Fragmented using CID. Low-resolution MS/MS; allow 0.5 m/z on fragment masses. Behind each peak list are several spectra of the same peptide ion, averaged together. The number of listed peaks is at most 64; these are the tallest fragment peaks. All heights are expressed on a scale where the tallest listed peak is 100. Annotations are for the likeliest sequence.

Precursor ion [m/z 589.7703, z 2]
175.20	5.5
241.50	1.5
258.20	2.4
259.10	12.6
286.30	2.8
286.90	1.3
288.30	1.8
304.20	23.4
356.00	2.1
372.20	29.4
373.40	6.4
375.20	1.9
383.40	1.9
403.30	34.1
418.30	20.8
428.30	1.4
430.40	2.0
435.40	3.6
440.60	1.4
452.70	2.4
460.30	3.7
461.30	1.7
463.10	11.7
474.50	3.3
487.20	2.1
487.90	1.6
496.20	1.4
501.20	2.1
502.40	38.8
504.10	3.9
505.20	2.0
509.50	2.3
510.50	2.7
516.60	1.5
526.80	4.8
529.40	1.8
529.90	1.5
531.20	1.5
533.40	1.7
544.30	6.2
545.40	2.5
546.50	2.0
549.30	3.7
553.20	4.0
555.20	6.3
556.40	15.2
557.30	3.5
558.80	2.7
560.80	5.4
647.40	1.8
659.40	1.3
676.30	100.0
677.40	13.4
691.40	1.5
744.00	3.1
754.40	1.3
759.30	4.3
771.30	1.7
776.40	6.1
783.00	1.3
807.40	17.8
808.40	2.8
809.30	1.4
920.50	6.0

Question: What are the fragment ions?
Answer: 175.20 -> y1, 304.20 -> y2, 403.30 -> y3, 676.30 -> y5, 807.40 -> y6, 920.50 -> y7, 259.10 -> b2, 372.20 -> b3, 776.40 -> b6, 759.30 -> b6-NH3, 373.40 -> b3 isotope, 677.40 -> y5 isotope, 808.40 -> y6 isotope

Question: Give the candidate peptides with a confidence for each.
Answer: Q[-17.0265]M[+15.9949]LMSWVER
Estimated confidence: secure, 99%